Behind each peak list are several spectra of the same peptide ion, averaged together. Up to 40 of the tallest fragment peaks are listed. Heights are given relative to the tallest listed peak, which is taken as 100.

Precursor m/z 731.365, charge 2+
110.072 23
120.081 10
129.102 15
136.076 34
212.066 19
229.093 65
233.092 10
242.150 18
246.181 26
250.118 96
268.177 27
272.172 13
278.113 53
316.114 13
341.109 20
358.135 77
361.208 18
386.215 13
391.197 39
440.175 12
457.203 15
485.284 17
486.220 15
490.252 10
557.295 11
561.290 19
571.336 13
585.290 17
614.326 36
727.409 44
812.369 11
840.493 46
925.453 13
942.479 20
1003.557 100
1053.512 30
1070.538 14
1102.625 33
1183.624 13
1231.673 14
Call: N[Deamidated]N[Deamidated]EVYLIEVNPR
Confidence: 99%
PTMs: deamidation on N1 and deamidation on N2
Chemical formula: C64H100N16O23
Calculated monoisotopic mass: 1460.7147 Da
Explained intensity: 32%
Bond coverage: 9 of 11
Protein match: Carbamoyl phosphate synthase large chain (carB, P00968)
Location: 834-845
Taxon: Escherichia coli
What each peak is:
136.076,immonium Y
272.172,y2
386.215,y3
485.284,y4
614.326,y5
727.409,y6
840.493,y7
1003.557,y8
1102.625,y9
1231.673,y10

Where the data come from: The sample was sourced from Escherichia coli. Peptides were fragmented with HCD.